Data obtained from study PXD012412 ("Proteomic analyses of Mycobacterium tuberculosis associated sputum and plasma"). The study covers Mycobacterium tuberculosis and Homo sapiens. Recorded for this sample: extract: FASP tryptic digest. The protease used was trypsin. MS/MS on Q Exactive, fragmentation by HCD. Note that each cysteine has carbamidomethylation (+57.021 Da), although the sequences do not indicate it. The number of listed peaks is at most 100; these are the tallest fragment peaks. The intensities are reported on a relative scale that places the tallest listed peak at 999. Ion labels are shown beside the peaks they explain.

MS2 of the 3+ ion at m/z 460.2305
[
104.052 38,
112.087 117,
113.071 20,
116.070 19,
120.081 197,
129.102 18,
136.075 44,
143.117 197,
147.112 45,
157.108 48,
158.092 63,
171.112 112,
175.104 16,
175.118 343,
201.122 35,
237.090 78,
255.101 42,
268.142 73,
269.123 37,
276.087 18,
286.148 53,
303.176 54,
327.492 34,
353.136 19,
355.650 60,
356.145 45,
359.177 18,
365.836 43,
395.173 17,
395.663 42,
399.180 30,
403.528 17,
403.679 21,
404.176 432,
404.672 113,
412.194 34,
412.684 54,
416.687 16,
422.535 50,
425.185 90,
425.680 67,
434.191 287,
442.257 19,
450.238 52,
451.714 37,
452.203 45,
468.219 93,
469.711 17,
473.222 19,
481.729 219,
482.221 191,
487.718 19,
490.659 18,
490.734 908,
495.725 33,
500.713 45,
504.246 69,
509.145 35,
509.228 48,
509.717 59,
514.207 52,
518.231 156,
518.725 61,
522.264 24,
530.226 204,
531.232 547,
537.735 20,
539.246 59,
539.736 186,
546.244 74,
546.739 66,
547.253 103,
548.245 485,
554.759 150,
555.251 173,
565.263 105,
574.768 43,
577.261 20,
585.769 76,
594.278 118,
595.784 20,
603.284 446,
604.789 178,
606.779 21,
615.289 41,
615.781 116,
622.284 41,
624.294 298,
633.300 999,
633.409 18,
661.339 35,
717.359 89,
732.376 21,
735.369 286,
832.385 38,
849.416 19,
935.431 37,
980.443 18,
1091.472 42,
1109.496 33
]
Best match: not identified